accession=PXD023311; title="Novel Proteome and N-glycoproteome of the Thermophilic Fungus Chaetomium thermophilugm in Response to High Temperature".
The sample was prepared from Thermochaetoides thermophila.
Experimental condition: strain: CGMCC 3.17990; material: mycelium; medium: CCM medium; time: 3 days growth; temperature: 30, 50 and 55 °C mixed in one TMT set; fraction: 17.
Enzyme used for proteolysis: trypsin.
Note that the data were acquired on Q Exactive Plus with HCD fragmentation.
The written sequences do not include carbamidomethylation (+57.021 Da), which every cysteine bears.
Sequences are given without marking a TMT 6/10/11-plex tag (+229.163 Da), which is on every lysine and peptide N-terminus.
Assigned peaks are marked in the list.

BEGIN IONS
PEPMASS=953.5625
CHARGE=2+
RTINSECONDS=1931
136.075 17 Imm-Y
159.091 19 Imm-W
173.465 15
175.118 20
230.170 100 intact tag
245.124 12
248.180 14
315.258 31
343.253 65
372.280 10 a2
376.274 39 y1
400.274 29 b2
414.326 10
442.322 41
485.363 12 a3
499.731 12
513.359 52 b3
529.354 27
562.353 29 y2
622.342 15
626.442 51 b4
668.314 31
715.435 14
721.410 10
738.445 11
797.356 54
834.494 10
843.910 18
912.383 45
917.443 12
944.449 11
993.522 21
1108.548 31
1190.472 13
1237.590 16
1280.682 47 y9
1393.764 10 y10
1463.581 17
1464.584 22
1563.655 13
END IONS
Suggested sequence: GLILPSGSNYIWK - high, 85%
Theoretical neutral mass: 1905.1130 Da
Mass error: -1.3 ppm
Explained intensity: 40%
Bond coverage: 5 of 12
Protein match: Ubiquitin carboxyl-terminal hydrolase-like protein (CTHT_0026420, G0S6J3)
Residues whose order the peaks leave open: G1-L2, P5-I11